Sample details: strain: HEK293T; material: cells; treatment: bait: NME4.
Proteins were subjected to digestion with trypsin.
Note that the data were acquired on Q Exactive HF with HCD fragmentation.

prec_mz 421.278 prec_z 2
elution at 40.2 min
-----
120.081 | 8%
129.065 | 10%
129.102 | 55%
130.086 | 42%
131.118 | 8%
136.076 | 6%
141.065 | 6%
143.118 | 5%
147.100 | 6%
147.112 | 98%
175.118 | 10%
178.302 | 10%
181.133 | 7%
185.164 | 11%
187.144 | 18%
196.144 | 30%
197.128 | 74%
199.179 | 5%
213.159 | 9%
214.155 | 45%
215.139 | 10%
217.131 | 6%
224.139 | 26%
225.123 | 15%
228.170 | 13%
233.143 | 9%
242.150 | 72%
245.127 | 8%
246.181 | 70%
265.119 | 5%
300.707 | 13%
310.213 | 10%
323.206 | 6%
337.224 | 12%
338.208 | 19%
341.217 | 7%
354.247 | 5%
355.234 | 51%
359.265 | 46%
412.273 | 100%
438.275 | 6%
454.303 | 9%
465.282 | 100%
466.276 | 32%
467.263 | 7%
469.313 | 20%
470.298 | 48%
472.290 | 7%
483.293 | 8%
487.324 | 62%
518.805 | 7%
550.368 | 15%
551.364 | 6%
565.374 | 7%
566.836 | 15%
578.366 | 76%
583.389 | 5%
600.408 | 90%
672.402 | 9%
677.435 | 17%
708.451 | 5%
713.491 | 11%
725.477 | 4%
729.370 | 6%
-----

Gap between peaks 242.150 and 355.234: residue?
The peaks are 113.084 apart, matching leucine or isoleucine (L/I) with residue mass 113.084.

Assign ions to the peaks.
129.102 (y1-H2O), 130.086 (y1-NH3), 147.112 (y1), 185.164 (internal-IV-CO), 213.159 (internal-IV), 214.155 (a2), 224.139 (b2-H2O), 225.123 (b2-NH3), 228.170 (y2-H2O), 242.150 (b2), 246.181 (y2), 300.707 (y5++), 337.224 (b3-H2O), 338.208 (b3-NH3), 341.217 (internal-QIV), 355.234 (b3), 359.265 (y3), 412.273 (prec-H2O++), 454.303 (internal-LQIV), 465.282 (b4-H2O), 469.313 (y4-H2O), 470.298 (y4-NH3), 483.293 (b4), 487.324 (y4), 578.366 (b5-H2O), 600.408 (y5), 677.435 (b6-H2O), 713.491 (y6)

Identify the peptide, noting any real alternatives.
1. QLLQIVK - near certain, 99%

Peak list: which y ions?
y1, y2, y3, y4, y5 and y6.

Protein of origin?
Protein zyg-11 homolog B (ZYG11B, Q9C0D3), residues 496 to 502.